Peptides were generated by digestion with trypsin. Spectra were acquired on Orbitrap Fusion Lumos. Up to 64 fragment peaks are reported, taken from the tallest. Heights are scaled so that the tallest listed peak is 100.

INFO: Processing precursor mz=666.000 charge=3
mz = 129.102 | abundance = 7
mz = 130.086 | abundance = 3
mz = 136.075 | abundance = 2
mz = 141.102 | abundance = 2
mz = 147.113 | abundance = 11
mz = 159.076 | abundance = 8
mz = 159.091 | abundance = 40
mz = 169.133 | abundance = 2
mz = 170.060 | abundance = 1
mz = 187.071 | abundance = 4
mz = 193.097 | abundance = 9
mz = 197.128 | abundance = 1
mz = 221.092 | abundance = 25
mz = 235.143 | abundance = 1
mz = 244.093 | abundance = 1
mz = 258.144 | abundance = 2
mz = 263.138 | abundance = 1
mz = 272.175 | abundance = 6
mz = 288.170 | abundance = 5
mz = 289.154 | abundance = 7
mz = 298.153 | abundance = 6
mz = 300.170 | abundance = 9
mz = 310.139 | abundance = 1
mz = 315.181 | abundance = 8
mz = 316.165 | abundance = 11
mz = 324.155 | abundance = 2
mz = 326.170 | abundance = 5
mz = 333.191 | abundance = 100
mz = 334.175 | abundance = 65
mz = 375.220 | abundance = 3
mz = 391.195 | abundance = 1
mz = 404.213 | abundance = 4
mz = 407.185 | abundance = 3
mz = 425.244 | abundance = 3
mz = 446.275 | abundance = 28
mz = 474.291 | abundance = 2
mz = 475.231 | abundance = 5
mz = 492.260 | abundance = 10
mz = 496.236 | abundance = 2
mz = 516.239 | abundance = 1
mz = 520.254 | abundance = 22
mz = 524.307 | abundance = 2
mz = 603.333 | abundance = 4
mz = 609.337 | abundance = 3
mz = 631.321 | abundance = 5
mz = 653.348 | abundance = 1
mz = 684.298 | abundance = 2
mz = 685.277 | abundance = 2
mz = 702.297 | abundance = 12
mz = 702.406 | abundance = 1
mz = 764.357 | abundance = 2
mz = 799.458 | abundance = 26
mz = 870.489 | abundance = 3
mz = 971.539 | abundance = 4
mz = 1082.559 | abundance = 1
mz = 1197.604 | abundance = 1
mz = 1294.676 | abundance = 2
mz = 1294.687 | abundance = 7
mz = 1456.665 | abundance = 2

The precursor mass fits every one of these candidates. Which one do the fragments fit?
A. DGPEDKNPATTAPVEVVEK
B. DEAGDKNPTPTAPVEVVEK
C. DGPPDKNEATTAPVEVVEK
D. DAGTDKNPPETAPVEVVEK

The answer is D.

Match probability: 99%
Peaks accounted for: y7 799.458, b7 702.297, y1 147.113, a2 159.076, y12 1294.687, y1-H2O 129.102, b2 187.071, y5 603.333, y9 971.539, y8 870.489, y1-NH3 130.086, y3 375.220, b7-NH3 685.277, y4 474.291, b7-H2O 684.298, y2-H2O 258.144, b3 244.093, y6 702.406, y10-H2O 1082.559